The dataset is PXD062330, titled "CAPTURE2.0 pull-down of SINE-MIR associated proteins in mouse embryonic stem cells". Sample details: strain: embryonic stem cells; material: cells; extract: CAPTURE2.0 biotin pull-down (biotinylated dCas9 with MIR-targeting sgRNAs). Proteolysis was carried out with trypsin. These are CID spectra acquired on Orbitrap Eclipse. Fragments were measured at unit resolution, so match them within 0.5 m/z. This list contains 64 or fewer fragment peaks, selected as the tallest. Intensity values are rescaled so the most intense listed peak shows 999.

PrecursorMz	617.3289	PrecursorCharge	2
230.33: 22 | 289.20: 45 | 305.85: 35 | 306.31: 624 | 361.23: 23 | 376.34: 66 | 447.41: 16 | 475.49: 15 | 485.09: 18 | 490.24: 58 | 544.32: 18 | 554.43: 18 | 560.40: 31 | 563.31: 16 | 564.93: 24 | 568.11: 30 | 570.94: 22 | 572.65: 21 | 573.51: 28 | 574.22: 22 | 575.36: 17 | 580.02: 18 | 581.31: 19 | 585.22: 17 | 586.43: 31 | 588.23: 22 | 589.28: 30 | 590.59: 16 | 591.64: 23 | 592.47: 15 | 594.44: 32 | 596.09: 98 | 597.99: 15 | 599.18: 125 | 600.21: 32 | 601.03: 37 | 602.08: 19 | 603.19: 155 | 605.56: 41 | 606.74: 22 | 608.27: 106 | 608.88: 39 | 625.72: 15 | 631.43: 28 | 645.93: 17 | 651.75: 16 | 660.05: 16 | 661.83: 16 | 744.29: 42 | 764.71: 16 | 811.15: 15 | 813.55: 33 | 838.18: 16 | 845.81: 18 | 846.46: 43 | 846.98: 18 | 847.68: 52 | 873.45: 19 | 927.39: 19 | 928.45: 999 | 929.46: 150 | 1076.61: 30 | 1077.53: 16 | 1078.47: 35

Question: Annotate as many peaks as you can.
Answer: {"306.31": "y2", "631.43": "y5", "744.29": "y6", "361.23": "b1", "490.24": "b2", "603.19": "b3", "813.55": "b5", "928.45": "b6", "289.20": "y2-NH3", "608.27": "precursor-H2O^2+", "929.46": "b6 13C"}

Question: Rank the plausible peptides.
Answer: [TMT6plex]-MELPLDMR, very likely, 95%

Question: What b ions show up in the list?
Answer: b1, b2, b3, b5 and b6.

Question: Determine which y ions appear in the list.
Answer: y2, y5 and y6.

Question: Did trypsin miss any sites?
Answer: None were missed.